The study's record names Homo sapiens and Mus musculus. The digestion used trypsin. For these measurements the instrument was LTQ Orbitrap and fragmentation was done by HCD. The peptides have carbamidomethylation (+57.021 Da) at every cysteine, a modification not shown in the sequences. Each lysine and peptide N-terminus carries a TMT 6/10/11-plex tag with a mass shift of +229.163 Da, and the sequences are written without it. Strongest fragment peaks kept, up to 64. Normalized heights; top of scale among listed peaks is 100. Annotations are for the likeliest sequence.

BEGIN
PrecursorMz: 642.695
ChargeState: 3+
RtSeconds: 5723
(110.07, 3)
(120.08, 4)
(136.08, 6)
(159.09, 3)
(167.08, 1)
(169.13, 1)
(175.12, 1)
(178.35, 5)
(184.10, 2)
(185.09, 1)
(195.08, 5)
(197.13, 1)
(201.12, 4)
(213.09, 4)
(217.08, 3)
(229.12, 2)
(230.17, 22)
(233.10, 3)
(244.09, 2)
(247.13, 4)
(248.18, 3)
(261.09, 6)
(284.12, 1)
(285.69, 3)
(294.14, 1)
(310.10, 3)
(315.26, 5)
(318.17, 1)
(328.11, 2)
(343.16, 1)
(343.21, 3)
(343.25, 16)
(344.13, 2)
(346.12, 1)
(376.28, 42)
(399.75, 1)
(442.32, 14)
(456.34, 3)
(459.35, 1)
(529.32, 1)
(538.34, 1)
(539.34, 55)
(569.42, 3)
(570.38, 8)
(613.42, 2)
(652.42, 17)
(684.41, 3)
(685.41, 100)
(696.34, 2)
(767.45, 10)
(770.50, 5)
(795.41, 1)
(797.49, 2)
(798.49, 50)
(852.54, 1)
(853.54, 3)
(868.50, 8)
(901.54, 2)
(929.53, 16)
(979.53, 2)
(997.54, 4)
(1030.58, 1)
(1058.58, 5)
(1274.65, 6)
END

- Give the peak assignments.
  imm Y at 136.08, internal DL-28 at 201.12, internal TD at 217.08, internal DL at 229.12, intact tag at 230.17, internal ME-28 at 233.10, internal QD at 244.09, internal ME at 261.09, a1 at 315.26, internal ETD-18 at 328.11, internal VQD at 343.16, b1 at 343.25, internal ETD at 346.12, y1 at 376.28, b2 at 442.32, y2 at 539.34, b3 at 570.38, y3 at 652.42, b4 at 685.41, y4 at 767.45, a5 at 770.50, b5 at 798.49, y5 at 868.50, a6 at 901.54, b6 at 929.53, y6-18 at 979.53, y6 at 997.54, a7 at 1030.58, b7 at 1058.58, b9 at 1274.65

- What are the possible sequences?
  IVQDLMETDLYK (confidence 0.99)

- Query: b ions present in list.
  b1, b2, b3, b4, b5, b6, b7 and b9.

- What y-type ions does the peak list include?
  y1, y2, y3, y4, y5 and y6.

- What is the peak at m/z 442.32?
  Peak m/z 442.32 -> b2: the first 2 residues (IV), charge 1+.

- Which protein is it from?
  Mitogen-activated protein kinase 1 (MAPK1, P28482, Homo sapiens), residues 103 to 114 (shared; other genes: 4).